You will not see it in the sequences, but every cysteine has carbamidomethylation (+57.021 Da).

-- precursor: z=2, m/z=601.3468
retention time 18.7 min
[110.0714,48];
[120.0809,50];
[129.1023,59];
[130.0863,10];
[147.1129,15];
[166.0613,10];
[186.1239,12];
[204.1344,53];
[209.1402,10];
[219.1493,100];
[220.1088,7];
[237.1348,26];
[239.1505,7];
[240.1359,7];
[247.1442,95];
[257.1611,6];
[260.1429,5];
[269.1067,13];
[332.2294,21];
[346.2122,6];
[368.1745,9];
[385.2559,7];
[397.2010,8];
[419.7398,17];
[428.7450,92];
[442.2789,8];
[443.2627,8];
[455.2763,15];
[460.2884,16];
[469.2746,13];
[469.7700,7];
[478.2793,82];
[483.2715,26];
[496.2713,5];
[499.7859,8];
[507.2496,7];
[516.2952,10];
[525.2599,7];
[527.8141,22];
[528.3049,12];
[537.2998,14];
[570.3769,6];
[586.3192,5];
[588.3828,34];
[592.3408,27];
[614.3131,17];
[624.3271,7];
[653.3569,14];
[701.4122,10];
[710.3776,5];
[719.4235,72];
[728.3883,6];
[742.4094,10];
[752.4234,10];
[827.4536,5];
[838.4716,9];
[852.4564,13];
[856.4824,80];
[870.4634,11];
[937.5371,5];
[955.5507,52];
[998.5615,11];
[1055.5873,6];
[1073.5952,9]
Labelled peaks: [(110.0714, "imm H"), (120.0809, "imm F"), (129.1023, "y1-H2O"), (130.0863, "y1-NH3"), (147.1129, "y1"), (186.1239, "y2-H2O"), (204.1344, "y2"), (209.1402, "int. VH-CO"), (219.1493, "a2"), (237.1348, "int. VH"), (247.1442, "b2"), (257.1611, "int. KQ"), (260.1429, "int. MK"), (269.1067, "int. HM"), (332.2294, "y3"), (346.2122, "b3"), (368.1745, "int. VHM"), (385.2559, "int. KQK"), (397.2010, "int. HMK"), (428.7450, "y7++"), (442.2789, "y4-H2O"), (443.2627, "y4-NH3"), (455.2763, "a4"), (460.2884, "y4"), (469.7700, "y8-NH3++"), (478.2793, "y8++"), (483.2715, "b4"), (496.2713, "int. VHMK"), (499.7859, "b8++"), (516.2952, "int. MKQK"), (525.2599, "int. HMKQ"), (527.8141, "y9++"), (586.3192, "a5"), (588.3828, "y5"), (592.3408, "precursor-H2O++"), (614.3131, "b5"), (719.4235, "y6"), (742.4094, "b6"), (852.4564, "b7-H2O"), (856.4824, "y7"), (870.4634, "b7"), (955.5507, "y8"), (998.5615, "b8"), (1055.5873, "b9")]
Top hit: FVVHMKQKGK, 0.99
PTMs: none
Mass error: -0.9 ppm
Protein's organism: Homo sapiens

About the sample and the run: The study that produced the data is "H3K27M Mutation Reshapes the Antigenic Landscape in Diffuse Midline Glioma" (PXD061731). The sample was sourced from Homo sapiens. Sample conditions: strain: BT245; material: cells; genotype: H3K27M knockout (mutant H3F3A allele disrupted); health: diffuse midline glioma, H3K27-altered; treatment: untreated; medium: tumour stem medium; extract: HLA class I immunoprecipitation (W6/32). Protease: none. MS instrument: Orbitrap Exploris 480 | fragmentation: HCD.